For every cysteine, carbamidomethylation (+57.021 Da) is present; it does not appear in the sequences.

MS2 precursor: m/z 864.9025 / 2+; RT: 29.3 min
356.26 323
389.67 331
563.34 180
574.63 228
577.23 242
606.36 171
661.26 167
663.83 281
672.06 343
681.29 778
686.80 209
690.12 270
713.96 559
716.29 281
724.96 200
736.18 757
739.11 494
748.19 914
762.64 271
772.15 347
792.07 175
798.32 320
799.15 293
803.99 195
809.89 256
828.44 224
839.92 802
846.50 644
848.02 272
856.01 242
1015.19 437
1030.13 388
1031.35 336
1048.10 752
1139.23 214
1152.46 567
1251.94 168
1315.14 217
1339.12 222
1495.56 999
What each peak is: 681.29 (y6), 1152.46 (y10), 686.80 (y12 2+ +GY), 736.18 (y13 2+ +V), 772.15 (y14 2+ +A), 577.23 (b6), 690.12 (b7 +L), 1048.10 (b10 +NDE), 1495.56 (b14), 748.19 (b14 2+), 792.07 (y7-H2O), 672.06 (b7-H2O), 856.01 (precursor-H2O 2+)
Peptide candidates:
#1 DAAVGYLNDEGFSRTN, 99%
Modified residues: none; Chemical formula: C73H109N21O28; Calculated monoisotopic mass: 1727.7751 Da; Backbone bonds with an ion: 7 of 15; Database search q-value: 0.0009; Protein: Uncharacterized protein (C8U37_12429, A0A2T5IBB8); Protein's organism: Trichococcus patagoniensis; Residues whose order the peaks leave open: D1-A2, G5-Y6, N8-E10, G11-R14, T15-N16

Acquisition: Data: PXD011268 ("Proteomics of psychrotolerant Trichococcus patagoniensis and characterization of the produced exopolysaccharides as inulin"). Sample source (organism): Trichococcus patagoniensis. The sample: strain: DSM 18806T; material: cells; treatment: growth at 30 °C; extract: French press lysate, in-gel tryptic digest; fraction: gel slice d. Digestion enzyme: trypsin. Instrument and fragmentation method: LTQ Orbitrap, CID. Low-resolution MS/MS; allow 0.5 m/z on fragment masses.